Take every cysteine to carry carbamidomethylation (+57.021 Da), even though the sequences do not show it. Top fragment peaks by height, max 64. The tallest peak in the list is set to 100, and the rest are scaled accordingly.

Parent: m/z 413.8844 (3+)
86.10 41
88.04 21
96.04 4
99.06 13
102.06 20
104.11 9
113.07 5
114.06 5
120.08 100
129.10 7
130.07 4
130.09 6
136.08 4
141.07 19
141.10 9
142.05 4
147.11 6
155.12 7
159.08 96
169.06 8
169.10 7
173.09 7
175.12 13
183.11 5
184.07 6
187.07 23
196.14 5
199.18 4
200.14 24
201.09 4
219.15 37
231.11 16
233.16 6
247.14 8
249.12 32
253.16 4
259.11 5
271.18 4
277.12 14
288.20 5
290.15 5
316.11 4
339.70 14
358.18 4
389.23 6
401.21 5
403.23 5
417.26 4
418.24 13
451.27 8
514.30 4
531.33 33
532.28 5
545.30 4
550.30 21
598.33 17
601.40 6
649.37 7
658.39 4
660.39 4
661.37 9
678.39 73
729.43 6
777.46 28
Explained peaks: 147.11 y1 | 418.24 y3 | 531.33 y4 | 678.39 y5 | 339.70 y5^2 | 777.46 y6 | 389.23 y6^2 | 187.07 b2 | 316.11 b3 | 129.10 y1-18 | 130.09 y1-17 | 401.21 y3-17 | 514.30 y4-17 | 660.39 y5-18 | 661.37 y5-17 | 169.06 b2-18 | 88.04 a1 | 159.08 a2 | 173.09 int(AE-28) | 201.09 int(AE) | 219.15 int(FV-28) | 247.14 int(FV) | 249.12 int(EF-28) | 259.11 int(EF-18) | 277.12 int(EF) | 417.26 int(FIR) | 86.10 imm L/I | 102.06 imm E | 120.08 imm F
Candidate: DAEFVFIRDK
Confidence in the match: 99%
Next best: none in contention
Elemental formula: C57H86N14O17
Theoretical neutral mass: 1238.6295 Da
Explained intensity: 70%
Cleavages seen: 7 of 9

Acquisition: The protease used was trypsin. The instrument in this experiment was Q Exactive; ions were fragmented by HCD.